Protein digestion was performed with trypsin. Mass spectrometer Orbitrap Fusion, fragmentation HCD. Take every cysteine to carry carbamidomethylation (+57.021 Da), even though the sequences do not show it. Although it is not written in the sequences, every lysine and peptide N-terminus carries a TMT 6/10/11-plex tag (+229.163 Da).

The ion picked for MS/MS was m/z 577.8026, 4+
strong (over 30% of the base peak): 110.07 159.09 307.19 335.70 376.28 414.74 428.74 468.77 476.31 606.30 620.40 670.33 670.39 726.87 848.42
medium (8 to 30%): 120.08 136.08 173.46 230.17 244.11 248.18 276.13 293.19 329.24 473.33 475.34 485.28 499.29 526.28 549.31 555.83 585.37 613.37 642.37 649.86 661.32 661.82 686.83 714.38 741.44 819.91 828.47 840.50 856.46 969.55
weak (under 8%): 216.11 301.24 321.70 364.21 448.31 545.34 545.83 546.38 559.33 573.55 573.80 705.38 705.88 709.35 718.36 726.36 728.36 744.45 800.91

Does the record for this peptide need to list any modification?
No, there is none to report.

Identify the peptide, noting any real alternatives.
VFHGWLQCDCRPFK (prob. 99%)

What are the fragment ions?
y9++ = 726.87, y5++ = 468.77, y8++ = 670.33, b2 = 476.31, y11++ = 848.42, b4 = 670.39, y1 = 376.28, y7++ = 606.30, b4++ = 335.70, H immonium = 110.07, W immonium = 159.09, b3++ = 307.19, b5++ = 428.74, y3 = 620.40, y10++ = 819.91, b5 = 856.46, b3 = 613.37, y8-NH3++ = 661.82, whole tag = 230.17, b6++ = 485.28, b1 = 329.24, y8-H2O++ = 661.32, internal-GW = 244.11, b6 = 969.55, a3 = 585.37, a5 = 828.47, y6++ = 526.28, b9++ = 686.83, F immonium = 120.08, b7++ = 549.31, prec-NH3++++ = 573.55, y9-NH3++ = 718.36, a2 = 448.31, internal-GW-CO = 216.11, a1 = 301.24, prec-NH3++++ isotope = 573.80

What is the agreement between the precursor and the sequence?
The theoretical value, m/z 577.8025, yields a relative error of +0.1 ppm.

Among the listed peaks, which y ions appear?
y1, y3, y5, y6, y7, y8, y9, y10 and y11.

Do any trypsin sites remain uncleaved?
The peptide contains none.

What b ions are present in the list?
b1, b2, b3, b4, b5, b6, b7 and b9.